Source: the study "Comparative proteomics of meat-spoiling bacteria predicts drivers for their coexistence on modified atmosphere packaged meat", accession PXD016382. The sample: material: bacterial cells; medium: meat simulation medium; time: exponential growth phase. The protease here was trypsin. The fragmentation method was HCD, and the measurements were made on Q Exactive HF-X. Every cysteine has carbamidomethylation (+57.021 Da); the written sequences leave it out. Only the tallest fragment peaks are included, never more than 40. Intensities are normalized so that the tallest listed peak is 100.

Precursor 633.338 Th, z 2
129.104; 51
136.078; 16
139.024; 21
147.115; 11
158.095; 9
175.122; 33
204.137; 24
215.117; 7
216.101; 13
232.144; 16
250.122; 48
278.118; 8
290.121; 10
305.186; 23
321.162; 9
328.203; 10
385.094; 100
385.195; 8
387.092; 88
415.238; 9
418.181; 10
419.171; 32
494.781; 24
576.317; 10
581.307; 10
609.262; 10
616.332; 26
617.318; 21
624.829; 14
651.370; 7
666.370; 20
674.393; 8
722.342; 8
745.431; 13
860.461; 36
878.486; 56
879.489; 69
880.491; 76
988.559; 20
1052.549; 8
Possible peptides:
- NYKDAANALTGK | near certain, 99%
Mods: none
Molecular formula: C54H88N16O19
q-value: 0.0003
Order not fixed by the main ion series: A6-L9
Matched peaks: 147.115 -> y1, 204.137 -> y2, 305.186 -> y3, 674.393 -> y7, 745.431 -> y8, 860.461 -> y9, 988.559 -> y10, 494.781 -> y10(2+), 576.317 -> y11(2+), 278.118 -> b2, 129.104 -> y1-H2O, 250.122 -> a2, 624.829 -> precursor-NH3(2+), 136.078 -> immonium Y